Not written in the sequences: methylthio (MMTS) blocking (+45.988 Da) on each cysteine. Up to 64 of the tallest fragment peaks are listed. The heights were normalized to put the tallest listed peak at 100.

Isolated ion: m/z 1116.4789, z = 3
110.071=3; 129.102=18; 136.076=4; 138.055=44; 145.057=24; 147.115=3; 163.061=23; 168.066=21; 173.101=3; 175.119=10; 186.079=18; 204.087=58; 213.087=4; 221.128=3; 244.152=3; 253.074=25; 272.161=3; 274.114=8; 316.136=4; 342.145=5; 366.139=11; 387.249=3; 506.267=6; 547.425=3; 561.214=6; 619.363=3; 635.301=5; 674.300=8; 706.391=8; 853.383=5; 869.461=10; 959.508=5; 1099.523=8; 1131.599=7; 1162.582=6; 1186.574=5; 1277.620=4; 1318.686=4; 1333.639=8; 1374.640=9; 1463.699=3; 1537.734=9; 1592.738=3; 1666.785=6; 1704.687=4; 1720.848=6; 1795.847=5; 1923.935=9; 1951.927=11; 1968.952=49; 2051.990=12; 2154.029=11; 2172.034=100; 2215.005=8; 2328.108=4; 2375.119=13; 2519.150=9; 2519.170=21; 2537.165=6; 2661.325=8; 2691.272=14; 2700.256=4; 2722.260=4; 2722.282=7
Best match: TFKEEGFFN[+1378.4757]YSTMLVR [0.90]
Peak assignments: 136.08 = immonium Y, 138.06 = HexNAc fragment, 168.07 = HexNAc-2H2O, 175.12 = y1, 186.08 = HexNAc-H2O, 204.09 = HexNAc, 221.13 = a2, 366.14 = HexHexNAc, 506.27 = b4, 619.36 = y5, 635.30 = b5, 706.39 = y6, 869.46 = y7, 1277.62 = y10, 1463.70 = y12, 1592.74 = y13, 1720.85 = y14, 1968.95 = Y0, 2172.03 = Y1, 2375.12 = Y2, 2537.17 = Y3

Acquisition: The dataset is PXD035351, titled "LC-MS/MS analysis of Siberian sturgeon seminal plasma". The sample was sourced from Acipenser baerii. Protease: trypsin. Recorded on Orbitrap Exploris 480.